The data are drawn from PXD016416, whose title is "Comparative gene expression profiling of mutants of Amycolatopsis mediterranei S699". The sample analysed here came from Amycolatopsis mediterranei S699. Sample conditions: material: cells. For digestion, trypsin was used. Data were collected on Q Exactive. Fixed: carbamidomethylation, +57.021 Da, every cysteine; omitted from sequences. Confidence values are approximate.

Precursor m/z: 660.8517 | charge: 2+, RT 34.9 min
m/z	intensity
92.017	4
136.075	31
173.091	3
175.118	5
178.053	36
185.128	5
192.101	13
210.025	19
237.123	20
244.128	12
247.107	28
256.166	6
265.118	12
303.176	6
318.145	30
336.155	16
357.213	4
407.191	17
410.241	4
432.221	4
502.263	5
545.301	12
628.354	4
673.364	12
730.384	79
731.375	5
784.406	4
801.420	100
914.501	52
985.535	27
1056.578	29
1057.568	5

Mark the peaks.
y1 +R at 175.118, y2 +Q at 303.176, y3 +E at 432.221, y4 +I at 545.301, y5 +Q at 673.364, y6 +G at 730.384, y7 +A at 801.420, y8 +L at 914.501, y9 +A at 985.535, y10 +A at 1056.578, b2 +YT at 265.118, b3 +A at 336.155, b4 +A at 407.191, b2-H2O at 247.107, b3-H2O at 318.145, b5-H2O at 502.263, a2 at 237.123, internal TA at 173.091, internal AL at 185.128, internal TAA at 244.128, internal AAL at 256.166, internal TAAL at 357.213, immonium Y at 136.075

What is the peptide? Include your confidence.
* YTAALAGQIEQR, probability 99%

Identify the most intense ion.
The ion y7 accounts for m/z 801.420: the last 7 residues (AGQIEQR), charge 1+.

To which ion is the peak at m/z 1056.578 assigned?
The peak at m/z 1056.578 is the ion y10, which here means the last 10 residues (AALAGQIEQR), charge 1+.

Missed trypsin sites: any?
None.